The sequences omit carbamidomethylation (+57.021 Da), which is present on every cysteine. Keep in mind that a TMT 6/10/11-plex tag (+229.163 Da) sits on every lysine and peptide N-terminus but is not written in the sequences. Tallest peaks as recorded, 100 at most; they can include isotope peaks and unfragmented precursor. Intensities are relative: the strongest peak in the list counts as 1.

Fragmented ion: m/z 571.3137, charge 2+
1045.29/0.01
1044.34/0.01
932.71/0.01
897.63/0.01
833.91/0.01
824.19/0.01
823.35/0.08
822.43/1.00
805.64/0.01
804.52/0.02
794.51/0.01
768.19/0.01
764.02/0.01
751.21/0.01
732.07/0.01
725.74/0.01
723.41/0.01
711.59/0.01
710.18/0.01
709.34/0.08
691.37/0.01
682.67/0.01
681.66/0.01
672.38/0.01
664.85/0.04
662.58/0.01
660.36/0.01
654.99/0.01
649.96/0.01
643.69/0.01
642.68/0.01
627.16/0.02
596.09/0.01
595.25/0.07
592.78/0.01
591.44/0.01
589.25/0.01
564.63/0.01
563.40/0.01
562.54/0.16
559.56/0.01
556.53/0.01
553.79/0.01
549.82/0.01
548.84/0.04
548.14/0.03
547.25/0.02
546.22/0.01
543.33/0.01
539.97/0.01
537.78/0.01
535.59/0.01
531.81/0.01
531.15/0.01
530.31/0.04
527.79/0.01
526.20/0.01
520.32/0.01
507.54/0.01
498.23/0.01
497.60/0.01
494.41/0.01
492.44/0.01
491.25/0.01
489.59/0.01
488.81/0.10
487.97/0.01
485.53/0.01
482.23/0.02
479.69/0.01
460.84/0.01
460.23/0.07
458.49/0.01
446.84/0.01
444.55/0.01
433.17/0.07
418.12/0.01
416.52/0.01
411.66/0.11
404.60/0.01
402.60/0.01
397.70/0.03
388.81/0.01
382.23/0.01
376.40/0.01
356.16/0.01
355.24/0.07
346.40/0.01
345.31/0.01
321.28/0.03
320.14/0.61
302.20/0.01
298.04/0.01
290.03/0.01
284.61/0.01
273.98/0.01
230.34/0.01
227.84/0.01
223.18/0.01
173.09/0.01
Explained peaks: 822.43: b5, 320.14: y3, 562.54: prec-H2O²⁺, 411.66: b5²⁺, 488.81: b7²⁺, 823.35: b5 13C, 709.34: b4, 355.24: b4²⁺, 595.25: b3, 433.17: y4, 460.23: b6²⁺, 530.31: y5-NH3, 804.52: b5-H2O, 482.23: b2, 596.09: b3 13C, 710.18: b4 13C, 805.64: b5-H2O 13C, 531.15: y5-NH3 13C
Assignment: DHINLPGF
Assignment confidence: firm
Modified residues: only the fixed ones
Elemental formula: C50[13C]4H81N12[15N]O14
Calculated mass: 1140.6130 Da
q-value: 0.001
Peptide ends: one end was not made by the enzyme
Residues whose order the peaks leave open: D1-H2

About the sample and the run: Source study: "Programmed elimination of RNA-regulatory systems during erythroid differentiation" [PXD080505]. Species in the dataset: Homo sapiens and Mus musculus. Experimental condition: material: sorted blood reticulocytes; method: TMT multiplexed, SPS-MS3 with FAIMS; fraction: BPRP fraction 04. Protease: trypsin. MS/MS fragmentation: CID. Fragments were measured at unit resolution, so match them within 0.5 m/z.